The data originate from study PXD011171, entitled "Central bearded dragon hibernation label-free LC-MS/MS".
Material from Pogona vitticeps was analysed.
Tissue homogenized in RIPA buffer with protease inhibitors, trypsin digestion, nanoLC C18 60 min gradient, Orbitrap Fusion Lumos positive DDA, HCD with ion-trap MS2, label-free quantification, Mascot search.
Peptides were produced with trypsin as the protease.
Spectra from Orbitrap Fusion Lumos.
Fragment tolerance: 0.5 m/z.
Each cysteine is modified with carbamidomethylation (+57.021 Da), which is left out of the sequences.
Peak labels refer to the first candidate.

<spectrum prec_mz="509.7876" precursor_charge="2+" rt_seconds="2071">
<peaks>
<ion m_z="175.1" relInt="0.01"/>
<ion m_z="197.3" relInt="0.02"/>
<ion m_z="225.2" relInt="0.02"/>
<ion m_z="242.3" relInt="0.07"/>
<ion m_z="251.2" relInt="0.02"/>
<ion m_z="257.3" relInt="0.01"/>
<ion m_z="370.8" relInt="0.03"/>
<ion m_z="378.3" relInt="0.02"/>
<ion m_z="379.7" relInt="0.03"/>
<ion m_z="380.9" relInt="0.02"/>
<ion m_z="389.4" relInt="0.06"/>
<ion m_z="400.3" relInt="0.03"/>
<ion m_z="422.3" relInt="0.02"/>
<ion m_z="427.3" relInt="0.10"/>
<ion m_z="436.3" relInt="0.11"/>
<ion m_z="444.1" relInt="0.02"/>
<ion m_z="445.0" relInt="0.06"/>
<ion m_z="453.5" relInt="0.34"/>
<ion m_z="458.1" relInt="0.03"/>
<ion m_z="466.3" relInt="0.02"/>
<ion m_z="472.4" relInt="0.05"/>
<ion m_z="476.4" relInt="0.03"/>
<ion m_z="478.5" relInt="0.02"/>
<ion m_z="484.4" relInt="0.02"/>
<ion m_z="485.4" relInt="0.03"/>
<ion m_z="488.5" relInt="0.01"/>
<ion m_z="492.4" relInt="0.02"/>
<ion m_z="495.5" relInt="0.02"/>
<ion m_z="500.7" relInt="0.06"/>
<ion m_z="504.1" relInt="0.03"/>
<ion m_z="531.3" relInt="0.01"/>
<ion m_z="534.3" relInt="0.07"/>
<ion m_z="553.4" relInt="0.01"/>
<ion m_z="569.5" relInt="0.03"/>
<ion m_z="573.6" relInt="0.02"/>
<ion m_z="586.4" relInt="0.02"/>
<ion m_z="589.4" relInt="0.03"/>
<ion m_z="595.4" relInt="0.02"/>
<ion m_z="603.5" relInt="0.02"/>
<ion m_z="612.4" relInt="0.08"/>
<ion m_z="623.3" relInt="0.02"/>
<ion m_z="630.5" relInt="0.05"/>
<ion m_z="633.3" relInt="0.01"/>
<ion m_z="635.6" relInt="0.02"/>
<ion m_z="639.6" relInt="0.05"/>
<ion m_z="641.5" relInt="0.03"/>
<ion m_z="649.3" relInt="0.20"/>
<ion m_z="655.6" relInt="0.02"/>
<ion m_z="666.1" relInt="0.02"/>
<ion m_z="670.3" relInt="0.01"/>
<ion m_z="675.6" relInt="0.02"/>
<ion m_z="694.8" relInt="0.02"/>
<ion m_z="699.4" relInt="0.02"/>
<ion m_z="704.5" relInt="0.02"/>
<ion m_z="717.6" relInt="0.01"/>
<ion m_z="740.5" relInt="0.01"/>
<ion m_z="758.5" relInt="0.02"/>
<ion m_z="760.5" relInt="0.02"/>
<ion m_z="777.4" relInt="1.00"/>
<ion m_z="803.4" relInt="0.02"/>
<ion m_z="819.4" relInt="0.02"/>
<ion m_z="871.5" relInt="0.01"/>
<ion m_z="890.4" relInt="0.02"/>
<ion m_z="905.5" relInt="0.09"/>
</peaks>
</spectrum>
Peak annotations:
m/z 378.3: y3 +PDF
m/z 534.3: y4 +R
m/z 649.3: y5 +D
m/z 777.4: y6 +K
m/z 389.4: y6 2+
m/z 905.5: y7 +K
m/z 453.5: y7 2+
m/z 242.3: b2 +LK
m/z 485.4: b4 +KD
m/z 641.5: b5 +R
m/z 427.3: b7 2+ +PD
m/z 225.2: b2-NH3
Candidate: LKKDRPDF (0.99)
Chemical formula: C46H75N13O13
Explained intensity: 61%
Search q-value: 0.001
Measured neutral mass: 1017.561 Da